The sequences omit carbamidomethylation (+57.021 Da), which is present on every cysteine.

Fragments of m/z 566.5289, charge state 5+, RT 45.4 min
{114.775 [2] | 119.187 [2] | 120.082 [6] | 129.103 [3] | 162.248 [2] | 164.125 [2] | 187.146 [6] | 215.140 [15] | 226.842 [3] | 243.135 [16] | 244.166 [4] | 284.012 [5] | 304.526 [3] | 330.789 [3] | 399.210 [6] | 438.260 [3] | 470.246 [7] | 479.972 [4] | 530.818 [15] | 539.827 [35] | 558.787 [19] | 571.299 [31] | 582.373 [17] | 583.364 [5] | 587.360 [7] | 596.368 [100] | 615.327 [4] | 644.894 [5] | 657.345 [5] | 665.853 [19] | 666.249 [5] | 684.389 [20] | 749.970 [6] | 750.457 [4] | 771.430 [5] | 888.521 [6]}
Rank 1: KGLPPIRTQSLPPITLGNNFLTASHR, 0.90
Modifications: none; Chemical formula: C127H210N38O35; Theoretical neutral mass: 2827.5821 Da; Error: +9.2 ppm; Explained intensity: 76%; Cleavages seen: 10 of 25; Source protein: Ankyrin repeat domain-containing protein 55 (ANKRD55, Q3KP44); Residues: 427-452; Measured neutral mass: 2827.608 Da
Ion assignments: 120.08 = Imm-F; 187.15 = IT-CO internal; 215.14 = IT internal; 399.21 = y3; 470.25 = y4; 530.82 = b10-H2O^2+; 539.83 = b10^2+; 558.79 = y10^2+; 571.30 = y5; 587.36 = b11-H2O^2+; 596.37 = b11^2+; 615.33 = y11^2+; 644.89 = b12^2+; 657.35 = y12-NH3^2+; 665.85 = y12^2+; 684.39 = y6; 749.97 = b14^2+

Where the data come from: Sample from Homo sapiens. Digested with trypsin. The experiment used HCD for fragmentation.